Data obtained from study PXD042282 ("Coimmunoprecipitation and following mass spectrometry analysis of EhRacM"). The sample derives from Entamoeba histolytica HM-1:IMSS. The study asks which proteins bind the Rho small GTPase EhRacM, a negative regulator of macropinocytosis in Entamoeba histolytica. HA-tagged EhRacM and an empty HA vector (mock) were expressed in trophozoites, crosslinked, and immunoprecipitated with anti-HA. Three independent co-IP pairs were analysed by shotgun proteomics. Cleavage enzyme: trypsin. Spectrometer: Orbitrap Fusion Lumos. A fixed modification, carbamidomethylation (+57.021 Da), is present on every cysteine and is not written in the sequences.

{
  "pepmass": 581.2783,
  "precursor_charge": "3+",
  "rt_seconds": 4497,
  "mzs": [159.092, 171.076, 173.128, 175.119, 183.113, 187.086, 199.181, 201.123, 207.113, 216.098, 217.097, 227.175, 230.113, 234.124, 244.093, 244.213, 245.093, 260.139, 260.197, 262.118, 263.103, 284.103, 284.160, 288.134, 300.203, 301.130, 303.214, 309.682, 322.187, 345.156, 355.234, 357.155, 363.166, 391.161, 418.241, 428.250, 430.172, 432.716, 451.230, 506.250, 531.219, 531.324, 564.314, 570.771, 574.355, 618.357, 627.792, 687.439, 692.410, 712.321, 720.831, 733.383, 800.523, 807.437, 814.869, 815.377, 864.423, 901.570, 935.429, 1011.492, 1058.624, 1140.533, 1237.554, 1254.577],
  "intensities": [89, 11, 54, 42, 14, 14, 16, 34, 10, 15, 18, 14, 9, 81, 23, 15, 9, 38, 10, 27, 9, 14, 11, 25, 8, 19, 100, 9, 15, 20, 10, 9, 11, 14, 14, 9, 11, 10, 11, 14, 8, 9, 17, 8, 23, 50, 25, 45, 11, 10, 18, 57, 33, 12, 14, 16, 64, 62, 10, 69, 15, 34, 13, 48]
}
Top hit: ISTWNEFMDSLDKR
Match confidence: 99%
Modifications: none
Intensity explained: 62%
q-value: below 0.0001
Protein match: Proline--tRNA ligase (EHI_040400, C4M2G9)
Position in protein: 444-457
Taxon: Entamoeba histolytica
Stretches of unproven order: none
Assigned peaks: imm. W 159.09; a2+ 173.13; y1+ 175.12; b2-H2O+ 183.11; b2+ 201.12; internal-NE 244.09; internal-TW-CO 260.14; b3-H2O+ 284.16; internal-TW 288.13; internal-WN 301.13; y2+ 303.21; y5++ 309.68; internal-NEF 391.16; y3+ 418.24; internal-WNE 430.17; y7++ 432.72; y8++ 506.25; internal-TWNE 531.22; y4+ 531.32; y9++ 570.77; y5+ 618.36; y10++ 627.79; y11-NH3++ 712.32; y11++ 720.83; y6+ 733.38; y13++ 814.87; y13++ iso1 815.38; y7+ 864.42; y8+ 1011.49; y9+ 1140.53; y10-NH3+ 1237.55; y10+ 1254.58
Likely co-fragmented peptide: QSFDAFDGNHDGILDKLEFR, charge 4, m/z 581.78; its peaks: b2+ 216.10; y2+ 322.19; b3+ 363.17; y3+ 451.23; y4+ 564.31; y5+ 692.41; y6+ 807.44